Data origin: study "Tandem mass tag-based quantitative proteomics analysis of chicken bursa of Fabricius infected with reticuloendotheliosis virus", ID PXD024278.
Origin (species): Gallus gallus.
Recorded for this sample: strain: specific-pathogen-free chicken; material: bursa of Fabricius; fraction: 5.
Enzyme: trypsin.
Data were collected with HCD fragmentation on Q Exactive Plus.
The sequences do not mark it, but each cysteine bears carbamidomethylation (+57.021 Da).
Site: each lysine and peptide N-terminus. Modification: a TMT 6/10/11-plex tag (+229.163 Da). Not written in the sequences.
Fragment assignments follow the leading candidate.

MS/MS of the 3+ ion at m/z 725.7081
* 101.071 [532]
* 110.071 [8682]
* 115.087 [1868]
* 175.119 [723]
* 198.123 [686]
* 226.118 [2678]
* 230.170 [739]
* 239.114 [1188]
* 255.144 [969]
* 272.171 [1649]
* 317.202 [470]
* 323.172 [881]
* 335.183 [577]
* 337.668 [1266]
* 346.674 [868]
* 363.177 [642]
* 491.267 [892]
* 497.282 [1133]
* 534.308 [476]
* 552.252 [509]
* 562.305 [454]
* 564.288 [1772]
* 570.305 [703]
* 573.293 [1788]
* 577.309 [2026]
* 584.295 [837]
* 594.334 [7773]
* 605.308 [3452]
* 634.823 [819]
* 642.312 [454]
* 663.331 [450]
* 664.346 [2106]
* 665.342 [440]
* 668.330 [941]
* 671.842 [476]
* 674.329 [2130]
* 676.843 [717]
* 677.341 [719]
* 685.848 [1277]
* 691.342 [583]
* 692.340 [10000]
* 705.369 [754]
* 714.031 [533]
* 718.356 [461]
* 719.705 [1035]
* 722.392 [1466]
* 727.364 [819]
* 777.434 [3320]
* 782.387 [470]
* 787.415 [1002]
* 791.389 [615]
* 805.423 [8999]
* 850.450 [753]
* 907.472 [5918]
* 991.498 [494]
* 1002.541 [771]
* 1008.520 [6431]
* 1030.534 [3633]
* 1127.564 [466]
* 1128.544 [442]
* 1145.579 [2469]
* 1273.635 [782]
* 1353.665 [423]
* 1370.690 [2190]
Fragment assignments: y1 +R at 175.119; y2 +P at 272.171; y4 +PQ at 497.282; y5 +P at 594.334; y6 +Q at 722.392; y7 +Q at 850.450; y8 +G at 907.472; y9 +T at 1008.520; y10 +H at 1145.579; y10 2+ at 573.293; y11 +Q at 1273.635; y12 +P at 1370.690; y12 2+ at 685.848; b1 +S at 317.202; b3 +SS at 491.267; b4 +N at 605.308; b5 +S at 692.340; b6 +L at 805.423; b8 +PQ at 1030.534; b9 2+ +H at 584.295; b10 2+ +T at 634.823; b11 2+ +G at 663.331; b12 2+ +Q at 727.364; b13 2+ +Q at 791.389; y2-NH3 at 255.144; y5-NH3 at 577.309; y6-NH3 at 705.369; y9-NH3 at 991.498; y10-H2O at 1127.564; y10-NH3 at 1128.544; y10-H2O 2+ at 564.288; y12-NH3 at 1353.665; y12-H2O 2+ at 676.843; y12-NH3 2+ at 677.341; b5-H2O at 674.329; b6-H2O at 787.415; b12-H2O 2+ at 718.356; b13-H2O 2+ at 782.387; a5 at 664.346; a6 at 777.434; a8 at 1002.541; precursor-H2O 3+ at 719.705; internal-PQ-CO at 198.123; internal-PQ at 226.118; internal-HT at 239.114; internal-QPP at 323.172; internal-PQH at 363.177; imm(Q) at 101.071; imm(H) at 110.071; whole tag at 230.170
Match: SSSNSLPQHTGQQPPQPR [high, 99%]
Chemical formula: C88[13C]4H148N29[15N]O31
Precursor mass error: -0.3 ppm
Share of listed intensity explained: 91%
Backbone bonds with an ion: 15 of 17
Measured neutral mass: 2174.102 Da
Residues whose order the peaks leave open: P15-Q16